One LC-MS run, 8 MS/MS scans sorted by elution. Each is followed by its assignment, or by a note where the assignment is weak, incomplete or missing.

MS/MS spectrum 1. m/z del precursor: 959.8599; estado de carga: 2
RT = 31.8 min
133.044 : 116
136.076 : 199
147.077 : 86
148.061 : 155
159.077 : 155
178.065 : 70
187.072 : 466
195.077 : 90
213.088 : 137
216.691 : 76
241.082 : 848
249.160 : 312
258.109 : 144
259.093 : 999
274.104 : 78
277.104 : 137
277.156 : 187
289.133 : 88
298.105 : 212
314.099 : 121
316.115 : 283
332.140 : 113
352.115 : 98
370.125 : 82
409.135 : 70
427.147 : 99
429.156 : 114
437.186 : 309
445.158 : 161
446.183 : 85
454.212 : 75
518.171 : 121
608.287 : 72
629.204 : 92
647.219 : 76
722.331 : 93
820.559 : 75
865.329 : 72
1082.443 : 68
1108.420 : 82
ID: YIC[+57.0215]K[+43.0058]NC[+57.0215]NEDSEGEEE
Est. probability: 40%
Could also be: anything else, probability 60%
Measured neutral mass: 1917.705 Da
Assigned peaks:
133.044 : 116 [imm. C(cam)]
136.076 : 199 [imm. Y]
147.077 : 86 [unassigned]
148.061 : 155 [y1]
159.077 : 155 [internal EG-CO]
178.065 : 70 [unassigned]
187.072 : 466 [internal EG]
195.077 : 90 [unassigned]
213.088 : 137 [unassigned]
216.691 : 76 [unassigned]
241.082 : 848 [unassigned]
249.160 : 312 [a2]
258.109 : 144 [unassigned]
259.093 : 999 [y2-H2O]
274.104 : 78 [internal SEG]
277.104 : 137 [y2]
277.156 : 187 [b2]
289.133 : 88 [unassigned]
298.105 : 212 [internal EGE-H2O]
314.099 : 121 [unassigned]
316.115 : 283 [internal EGE]
332.140 : 113 [internal C[+57.0215]K[+43.0058]]
352.115 : 98 [unassigned]
370.125 : 82 [unassigned]
409.135 : 70 [unassigned]
427.147 : 99 [unassigned]
429.156 : 114 [unassigned]
437.186 : 309 [b3]
445.158 : 161 [y4-H2O]
446.183 : 85 [internal C[+57.0215]K[+43.0058]N]
454.212 : 75 [unassigned]
518.171 : 121 [internal NC[+57.0215]NE]
608.287 : 72 [b4]
629.204 : 92 [unassigned]
647.219 : 76 [unassigned]
722.331 : 93 [b5]
820.559 : 75 [unassigned]
865.329 : 72 [b6-NH3]
1082.443 : 68 [unassigned]
1108.420 : 82 [b8-NH3]

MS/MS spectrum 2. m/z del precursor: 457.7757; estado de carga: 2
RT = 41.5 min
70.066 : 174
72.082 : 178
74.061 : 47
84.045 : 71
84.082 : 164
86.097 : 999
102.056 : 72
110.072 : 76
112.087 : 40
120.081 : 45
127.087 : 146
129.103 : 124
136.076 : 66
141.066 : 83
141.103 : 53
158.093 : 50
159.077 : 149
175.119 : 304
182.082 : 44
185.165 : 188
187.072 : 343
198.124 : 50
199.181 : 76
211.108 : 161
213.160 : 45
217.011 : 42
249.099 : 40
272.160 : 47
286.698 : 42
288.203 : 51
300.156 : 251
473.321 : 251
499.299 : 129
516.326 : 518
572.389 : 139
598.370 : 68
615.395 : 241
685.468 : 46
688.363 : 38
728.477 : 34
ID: GELVGLK[+43.0058]R
Est. probability: 85%
Could also be: anything else, probability 15%
Backbone bonds with an ion: 4 of 7
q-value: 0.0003
Species: Methanococcus maripaludis
Measured neutral mass: 913.537 Da
Assigned peaks:
70.066 : 174 [unassigned]
72.082 : 178 [imm. V]
74.061 : 47 [unassigned]
84.045 : 71 [imm. E-H2O]
84.082 : 164 [unassigned]
86.097 : 999 [imm. L/I]
102.056 : 72 [imm. E]
110.072 : 76 [unassigned]
112.087 : 40 [imm. R-NH3]
120.081 : 45 [unassigned]
127.087 : 146 [unassigned]
129.103 : 124 [unassigned]
136.076 : 66 [unassigned]
141.066 : 83 [unassigned]
141.103 : 53 [unassigned]
158.093 : 50 [y1-NH3]
159.077 : 149 [a2]
175.119 : 304 [y1]
182.082 : 44 [unassigned]
185.165 : 188 [internal LV-CO]
187.072 : 343 [b2]
198.124 : 50 [unassigned]
199.181 : 76 [unassigned]
211.108 : 161 [unassigned]
213.160 : 45 [internal LV]
217.011 : 42 [unassigned]
249.099 : 40 [unassigned]
272.160 : 47 [a3]
286.698 : 42 [unassigned]
288.203 : 51 [unassigned]
300.156 : 251 [b3]
473.321 : 251 [unassigned]
499.299 : 129 [y4-NH3]
516.326 : 518 [y4]
572.389 : 139 [unassigned]
598.370 : 68 [y5-NH3]
615.395 : 241 [y5]
685.468 : 46 [unassigned]
688.363 : 38 [unassigned]
728.477 : 34 [y6]

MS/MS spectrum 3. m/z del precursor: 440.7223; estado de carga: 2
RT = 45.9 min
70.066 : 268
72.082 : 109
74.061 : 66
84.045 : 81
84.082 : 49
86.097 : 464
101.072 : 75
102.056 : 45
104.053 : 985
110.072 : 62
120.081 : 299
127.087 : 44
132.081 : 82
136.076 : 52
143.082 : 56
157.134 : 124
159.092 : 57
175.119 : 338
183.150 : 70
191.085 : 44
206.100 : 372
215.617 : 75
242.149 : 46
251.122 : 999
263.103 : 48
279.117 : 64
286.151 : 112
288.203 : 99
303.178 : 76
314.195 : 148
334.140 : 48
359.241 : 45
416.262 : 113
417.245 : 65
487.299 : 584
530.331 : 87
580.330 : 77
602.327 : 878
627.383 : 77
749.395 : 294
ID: MFDALQR
Est. probability: 99%
Backbone bonds with an ion: 6 of 6
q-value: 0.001
Measured neutral mass: 879.430 Da
Assigned peaks:
70.066 : 268 [unassigned]
72.082 : 109 [unassigned]
74.061 : 66 [unassigned]
84.045 : 81 [imm. Q-NH3]
84.082 : 49 [unassigned]
86.097 : 464 [imm. L/I]
101.072 : 75 [imm. Q]
102.056 : 45 [unassigned]
104.053 : 985 [imm. M]
110.072 : 62 [unassigned]
120.081 : 299 [imm. F]
127.087 : 44 [unassigned]
132.081 : 82 [unassigned]
136.076 : 52 [unassigned]
143.082 : 56 [unassigned]
157.134 : 124 [unassigned]
159.092 : 57 [unassigned]
175.119 : 338 [y1]
183.150 : 70 [unassigned]
191.085 : 44 [unassigned]
206.100 : 372 [unassigned]
215.617 : 75 [unassigned]
242.149 : 46 [internal LQ]
251.122 : 999 [a2]
263.103 : 48 [internal FD]
279.117 : 64 [b2]
286.151 : 112 [y2-NH3]
288.203 : 99 [unassigned]
303.178 : 76 [y2]
314.195 : 148 [unassigned]
334.140 : 48 [internal FDA]
359.241 : 45 [unassigned]
416.262 : 113 [y3]
417.245 : 65 [unassigned]
487.299 : 584 [y4]
530.331 : 87 [unassigned]
580.330 : 77 [unassigned]
602.327 : 878 [y5]
627.383 : 77 [unassigned]
749.395 : 294 [y6]

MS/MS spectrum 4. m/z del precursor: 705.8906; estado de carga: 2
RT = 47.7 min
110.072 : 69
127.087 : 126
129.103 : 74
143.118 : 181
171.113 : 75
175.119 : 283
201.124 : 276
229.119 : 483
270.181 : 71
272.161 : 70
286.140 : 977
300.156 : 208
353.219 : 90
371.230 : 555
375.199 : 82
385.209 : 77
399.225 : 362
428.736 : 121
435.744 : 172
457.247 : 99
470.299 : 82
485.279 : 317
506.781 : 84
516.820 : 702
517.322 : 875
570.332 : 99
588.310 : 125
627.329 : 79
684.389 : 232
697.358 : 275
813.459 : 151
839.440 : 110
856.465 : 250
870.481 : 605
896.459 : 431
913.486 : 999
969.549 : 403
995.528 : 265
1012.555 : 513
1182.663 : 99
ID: VEGIVGPK[+43.0058]NVAER
Est. probability: 90%
Backbone bonds with an ion: 8 of 12
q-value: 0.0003
Species: Methanococcus maripaludis
Measured neutral mass: 1409.767 Da
Assigned peaks:
110.072 : 69 [unassigned]
127.087 : 126 [unassigned]
129.103 : 74 [unassigned]
143.118 : 181 [internal GI-CO]
171.113 : 75 [internal GI]
175.119 : 283 [y1]
201.124 : 276 [a2]
229.119 : 483 [b2]
270.181 : 71 [internal GIV]
272.161 : 70 [unassigned]
286.140 : 977 [b3]
300.156 : 208 [internal EGI]
353.219 : 90 [unassigned]
371.230 : 555 [a4]
375.199 : 82 [y3]
385.209 : 77 [unassigned]
399.225 : 362 [b4]
428.736 : 121 [y7(2+)]
435.744 : 172 [unassigned]
457.247 : 99 [y8(2+)]
470.299 : 82 [unassigned]
485.279 : 317 [unassigned]
506.781 : 84 [y9(2+)]
516.820 : 702 [unassigned]
517.322 : 875 [unassigned]
570.332 : 99 [unassigned]
588.310 : 125 [y5]
627.329 : 79 [unassigned]
684.389 : 232 [unassigned]
697.358 : 275 [unassigned]
813.459 : 151 [unassigned]
839.440 : 110 [y7-NH3]
856.465 : 250 [y7]
870.481 : 605 [unassigned]
896.459 : 431 [y8-NH3]
913.486 : 999 [y8]
969.549 : 403 [unassigned]
995.528 : 265 [y9-NH3]
1012.555 : 513 [y9]
1182.663 : 99 [y11]

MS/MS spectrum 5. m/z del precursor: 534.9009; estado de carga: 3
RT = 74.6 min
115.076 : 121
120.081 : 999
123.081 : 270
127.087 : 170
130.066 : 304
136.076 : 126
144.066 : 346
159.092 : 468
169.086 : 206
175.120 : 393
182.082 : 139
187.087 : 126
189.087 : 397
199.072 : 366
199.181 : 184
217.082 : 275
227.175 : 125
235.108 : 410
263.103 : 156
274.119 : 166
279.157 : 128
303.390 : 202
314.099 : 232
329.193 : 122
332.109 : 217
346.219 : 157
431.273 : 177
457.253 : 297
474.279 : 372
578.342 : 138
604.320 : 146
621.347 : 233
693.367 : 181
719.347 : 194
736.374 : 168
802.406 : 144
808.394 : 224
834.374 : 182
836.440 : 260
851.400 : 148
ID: DTDFSWDDFQK[+43.0058]R
Est. probability: 90%
Backbone bonds with an ion: 8 of 11
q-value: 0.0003
Species: Methanococcus maripaludis
Measured neutral mass: 1601.681 Da
Assigned peaks:
115.076 : 121 [unassigned]
120.081 : 999 [imm. F]
123.081 : 270 [unassigned]
127.087 : 170 [unassigned]
130.066 : 304 [unassigned]
136.076 : 126 [unassigned]
144.066 : 346 [unassigned]
159.092 : 468 [imm. W]
169.086 : 206 [unassigned]
175.120 : 393 [y1]
182.082 : 139 [unassigned]
187.087 : 126 [unassigned]
189.087 : 397 [a2]
199.072 : 366 [b2-H2O]
199.181 : 184 [unassigned]
217.082 : 275 [b2]
227.175 : 125 [unassigned]
235.108 : 410 [internal FS]
263.103 : 156 [internal DF]
274.119 : 166 [internal SW]
279.157 : 128 [unassigned]
303.390 : 202 [unassigned]
314.099 : 232 [b3-H2O]
329.193 : 122 [y2-NH3]
332.109 : 217 [b3]
346.219 : 157 [y2]
431.273 : 177 [unassigned]
457.253 : 297 [y3-NH3]
474.279 : 372 [y3]
578.342 : 138 [unassigned]
604.320 : 146 [y4-NH3]
621.347 : 233 [y4]
693.367 : 181 [unassigned]
719.347 : 194 [y5-NH3]
736.374 : 168 [y5]
802.406 : 144 [unassigned]
808.394 : 224 [unassigned]
834.374 : 182 [y6-NH3]
836.440 : 260 [unassigned]
851.400 : 148 [y6]

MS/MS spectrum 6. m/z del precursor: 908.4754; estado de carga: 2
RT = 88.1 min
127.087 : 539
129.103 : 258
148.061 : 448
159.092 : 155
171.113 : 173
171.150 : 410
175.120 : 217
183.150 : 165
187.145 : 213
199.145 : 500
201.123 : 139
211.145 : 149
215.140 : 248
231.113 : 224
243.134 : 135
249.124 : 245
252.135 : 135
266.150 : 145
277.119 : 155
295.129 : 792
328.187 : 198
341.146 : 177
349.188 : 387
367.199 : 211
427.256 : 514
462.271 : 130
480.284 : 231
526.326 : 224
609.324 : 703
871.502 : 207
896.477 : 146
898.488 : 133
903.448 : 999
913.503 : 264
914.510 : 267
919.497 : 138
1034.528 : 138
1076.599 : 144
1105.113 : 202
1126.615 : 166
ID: unidentified
Measured neutral mass: 1814.936 Da

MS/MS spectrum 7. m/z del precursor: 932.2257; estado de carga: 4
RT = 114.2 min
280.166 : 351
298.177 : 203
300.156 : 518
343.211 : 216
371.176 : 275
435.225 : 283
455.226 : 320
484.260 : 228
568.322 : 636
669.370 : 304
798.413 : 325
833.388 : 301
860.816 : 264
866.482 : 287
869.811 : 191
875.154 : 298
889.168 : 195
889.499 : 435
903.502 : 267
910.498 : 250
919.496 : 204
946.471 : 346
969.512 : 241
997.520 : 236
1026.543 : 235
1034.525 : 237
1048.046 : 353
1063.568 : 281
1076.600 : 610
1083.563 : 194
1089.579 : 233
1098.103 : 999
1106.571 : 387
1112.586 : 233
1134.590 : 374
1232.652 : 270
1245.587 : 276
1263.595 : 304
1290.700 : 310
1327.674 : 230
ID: LADYPC[+57.0215]LLTSEPVTATMMTNIIALHK[+43.0058]ETPGAPAR
Est. probability: 40%
Could also be: anything else, probability 60%
Measured neutral mass: 3724.874 Da
Assigned peaks:
280.166 : 351 [internal PVT-H2O]
298.177 : 203 [internal PVT]
300.156 : 518 [b3]
343.211 : 216 [y3]
371.176 : 275 [internal PC[+57.0215]L]
435.225 : 283 [unassigned]
455.226 : 320 [unassigned]
484.260 : 228 [internal PC[+57.0215]LL]
568.322 : 636 [y6]
669.370 : 304 [y7]
798.413 : 325 [y8]
833.388 : 301 [b7]
860.816 : 264 [unassigned]
866.482 : 287 [y16(2+)]
869.811 : 191 [unassigned]
875.154 : 298 [unassigned]
889.168 : 195 [unassigned]
889.499 : 435 [unassigned]
903.502 : 267 [unassigned]
910.498 : 250 [unassigned]
919.496 : 204 [unassigned]
946.471 : 346 [b8]
969.512 : 241 [y9]
997.520 : 236 [y18(2+)]
1026.543 : 235 [unassigned]
1034.525 : 237 [unassigned]
1048.046 : 353 [y19(2+)]
1063.568 : 281 [unassigned]
1076.600 : 610 [unassigned]
1083.563 : 194 [y20(2+)]
1089.579 : 233 [unassigned]
1098.103 : 999 [unassigned]
1106.571 : 387 [y10]
1112.586 : 233 [unassigned]
1134.590 : 374 [unassigned]
1232.652 : 270 [unassigned]
1245.587 : 276 [b11-H2O]
1263.595 : 304 [b11]
1290.700 : 310 [y12]
1327.674 : 230 [unassigned]

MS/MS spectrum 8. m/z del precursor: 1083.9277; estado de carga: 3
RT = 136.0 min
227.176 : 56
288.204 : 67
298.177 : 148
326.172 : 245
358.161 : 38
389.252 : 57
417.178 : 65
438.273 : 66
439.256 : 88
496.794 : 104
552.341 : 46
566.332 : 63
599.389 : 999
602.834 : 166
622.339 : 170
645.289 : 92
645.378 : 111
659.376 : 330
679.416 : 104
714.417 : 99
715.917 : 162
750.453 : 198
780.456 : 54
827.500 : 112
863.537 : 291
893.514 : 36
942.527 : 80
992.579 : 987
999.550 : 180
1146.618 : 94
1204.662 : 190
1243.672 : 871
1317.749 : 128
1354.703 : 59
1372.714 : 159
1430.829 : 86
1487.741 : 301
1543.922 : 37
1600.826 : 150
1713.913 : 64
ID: VAM[+15.9949]ALQLALE[+14.0157]PE[+14.0157]ILLLDEPFGDLDPLTLR
Est. probability: 30%
Could also be: anything else, probability 70%
Measured neutral mass: 3248.761 Da
Assigned peaks:
227.176 : 56 [internal IL]
288.204 : 67 [y2]
298.177 : 148 [unassigned]
326.172 : 245 [internal LDP]
358.161 : 38 [internal LDE]
389.252 : 57 [y3]
417.178 : 65 [internal PFGD]
438.273 : 66 [b5-CH4SO]
439.256 : 88 [internal LDPL]
496.794 : 104 [unassigned]
552.341 : 46 [unassigned]
566.332 : 63 [b6-CH4SO]
599.389 : 999 [y5]
602.834 : 166 [unassigned]
622.339 : 170 [y11(2+)]
645.289 : 92 [internal PFGDLD]
645.378 : 111 [unassigned]
659.376 : 330 [unassigned]
679.416 : 104 [b7-CH4SO]
714.417 : 99 [y6]
715.917 : 162 [unassigned]
750.453 : 198 [b8-CH4SO]
780.456 : 54 [unassigned]
827.500 : 112 [y7]
863.537 : 291 [b9-CH4SO]
893.514 : 36 [unassigned]
942.527 : 80 [y8]
992.579 : 987 [unassigned]
999.550 : 180 [y9]
1146.618 : 94 [y10]
1204.662 : 190 [unassigned]
1243.672 : 871 [y11]
1317.749 : 128 [unassigned]
1354.703 : 59 [y12-H2O]
1372.714 : 159 [y12]
1430.829 : 86 [unassigned]
1487.741 : 301 [y13]
1543.922 : 37 [unassigned]
1600.826 : 150 [y14]
1713.913 : 64 [y15]

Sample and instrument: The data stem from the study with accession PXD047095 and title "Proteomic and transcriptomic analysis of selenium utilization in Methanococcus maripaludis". The sample derives from Methanococcus maripaludis. Cell pellets lysed in urea/thiourea, reduced with DTT, alkylated with iodoacetamide, trypsin digested, ZipTip C18 desalted; nanoLC on Acclaim PepMap C18 with label-free DDA on a Q Exactive HF via NanoMate. Experimental condition: strain: JJ (DSM 2067); genome: CP026606; material: cells; medium: McSe medium. Protein digestion was performed with trypsin. The fragmentation method was HCD.